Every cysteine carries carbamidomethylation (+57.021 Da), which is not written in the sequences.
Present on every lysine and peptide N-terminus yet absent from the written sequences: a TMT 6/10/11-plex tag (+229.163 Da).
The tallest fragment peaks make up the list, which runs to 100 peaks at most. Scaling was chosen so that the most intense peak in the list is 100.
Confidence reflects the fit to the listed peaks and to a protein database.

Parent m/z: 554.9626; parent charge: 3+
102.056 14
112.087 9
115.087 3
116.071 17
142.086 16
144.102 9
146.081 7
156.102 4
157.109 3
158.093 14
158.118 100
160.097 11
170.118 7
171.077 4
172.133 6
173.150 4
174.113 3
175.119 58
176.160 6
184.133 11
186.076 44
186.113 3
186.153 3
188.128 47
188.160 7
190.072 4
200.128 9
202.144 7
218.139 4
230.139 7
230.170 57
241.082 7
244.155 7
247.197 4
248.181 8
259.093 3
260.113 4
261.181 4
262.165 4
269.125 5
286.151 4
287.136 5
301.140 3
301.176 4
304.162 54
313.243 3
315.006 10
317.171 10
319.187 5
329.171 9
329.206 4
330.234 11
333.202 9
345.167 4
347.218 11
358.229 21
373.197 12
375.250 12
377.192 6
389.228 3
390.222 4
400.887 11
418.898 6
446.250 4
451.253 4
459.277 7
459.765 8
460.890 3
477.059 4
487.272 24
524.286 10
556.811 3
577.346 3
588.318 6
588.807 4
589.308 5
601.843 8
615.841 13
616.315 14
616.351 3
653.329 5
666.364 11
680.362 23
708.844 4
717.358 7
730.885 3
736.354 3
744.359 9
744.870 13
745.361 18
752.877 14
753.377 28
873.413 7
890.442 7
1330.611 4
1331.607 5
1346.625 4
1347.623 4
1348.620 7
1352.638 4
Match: QEEEQKEER
Est. probability: 99%
Chemical formula: C63[13C]8H117N17[15N]2O26
Mass error: +2.0 ppm
Backbone bonds with an ion: 8 of 8
Residues the ladder does not order: none
Fragment annotation: 175.119 = y1; 230.170 = whole tag; 304.162 = y2; 487.272 = b2; 680.362 = b7++; 358.229 = b1; 745.361 = b4; 158.093 = y1-NH3; 102.056 = imm E; 616.315 = b3; 615.841 = b6++; 330.234 = a1; 524.286 = y6++; 112.087 = imm R-NH3; 459.765 = y5++; 717.358 = a4; 459.277 = a2; 873.413 = b5; 588.318 = a3; 589.308 = y7++ iso1; 287.136 = y2-NH3; 653.329 = y8++; 588.807 = y7++; 451.253 = y5-NH3++; 286.151 = y2-H2O; 616.351 = internal-KEE; 157.109 = y1-H2O

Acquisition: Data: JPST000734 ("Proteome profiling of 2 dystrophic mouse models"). The sample is from Mus musculus. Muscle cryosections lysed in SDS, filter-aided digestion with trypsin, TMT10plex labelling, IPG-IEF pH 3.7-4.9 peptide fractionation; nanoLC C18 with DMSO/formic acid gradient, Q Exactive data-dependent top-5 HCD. Sample details: strain: C57BL/6 background; material: tibialis anterior muscle; health: mixed: healthy and Duchenne muscular dystrophy models; time: 16 weeks of age; multiplexed genotypes: wild type, mdx, mdx52 (3 mice each); fraction: IEF fraction 38. The proteins had been digested by trypsin. Instrument used: Q Exactive. Fragmentation used: HCD.